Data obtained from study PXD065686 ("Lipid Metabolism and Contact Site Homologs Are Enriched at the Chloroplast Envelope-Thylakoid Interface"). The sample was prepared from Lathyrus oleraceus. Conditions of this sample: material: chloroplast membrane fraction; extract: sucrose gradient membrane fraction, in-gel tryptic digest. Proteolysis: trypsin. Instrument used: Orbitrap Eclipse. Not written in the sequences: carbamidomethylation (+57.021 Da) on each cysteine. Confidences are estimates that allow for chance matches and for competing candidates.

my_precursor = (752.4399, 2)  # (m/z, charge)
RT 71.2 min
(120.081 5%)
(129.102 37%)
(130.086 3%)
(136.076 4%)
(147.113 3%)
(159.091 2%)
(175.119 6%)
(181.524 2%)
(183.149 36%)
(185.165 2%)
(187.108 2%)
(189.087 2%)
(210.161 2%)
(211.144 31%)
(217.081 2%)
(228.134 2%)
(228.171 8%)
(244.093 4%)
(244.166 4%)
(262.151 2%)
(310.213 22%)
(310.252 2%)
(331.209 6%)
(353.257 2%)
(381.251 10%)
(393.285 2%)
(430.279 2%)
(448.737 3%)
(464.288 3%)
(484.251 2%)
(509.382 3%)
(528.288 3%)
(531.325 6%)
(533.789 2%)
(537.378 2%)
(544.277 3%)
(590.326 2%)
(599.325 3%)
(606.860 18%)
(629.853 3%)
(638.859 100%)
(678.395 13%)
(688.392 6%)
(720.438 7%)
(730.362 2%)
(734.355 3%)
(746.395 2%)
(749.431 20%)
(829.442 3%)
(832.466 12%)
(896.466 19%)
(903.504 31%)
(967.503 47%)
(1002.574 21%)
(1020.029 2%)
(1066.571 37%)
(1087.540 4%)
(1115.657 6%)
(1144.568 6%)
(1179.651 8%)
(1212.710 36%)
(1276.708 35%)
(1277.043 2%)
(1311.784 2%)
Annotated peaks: y1 +R at 175.119; y3 +GV at 331.209; y4 +V at 430.279; y5 +T at 531.325; y6 +F at 678.395; y7 +A at 749.431; y8 +M(ox) at 896.466; y8^2+ at 448.737; y9 +A at 967.503; y9^2+ at 484.251; y10 +V at 1066.571; y10^2+ at 533.789; y11 +L at 1179.651; y11^2+ at 590.326; y12 +P at 1276.708; y12^2+ at 638.859; y13^2+ +V at 688.392; b2 +KV at 228.171; b5 +PLV at 537.378; y8-64 at 832.466; y9-64 at 903.504; y10-64 at 1002.574; y11-64 at 1115.657; y12-64 at 1212.710; y12-64^2+ at 606.860; y12-18^2+ at 629.853; y13-64 at 1311.784; b2-18 at 210.161; b2-17 at 211.144; a5 at 509.382; precursor-64^2+ at 720.438; int VPL at 310.213; int PLVA at 381.251; int PLVAM(ox) at 528.288; int PLVAM(ox)A at 599.325; Imm-F at 120.081
Peptide call: KVPLVAM(ox)AFTVGVR (confidence 99%)
Chemical formula: C69H118N18O17S
Theoretical neutral mass: 1502.8643 Da
Bonds covered: 12 of 13
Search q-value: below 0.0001
Neutral mass: 1502.865 Da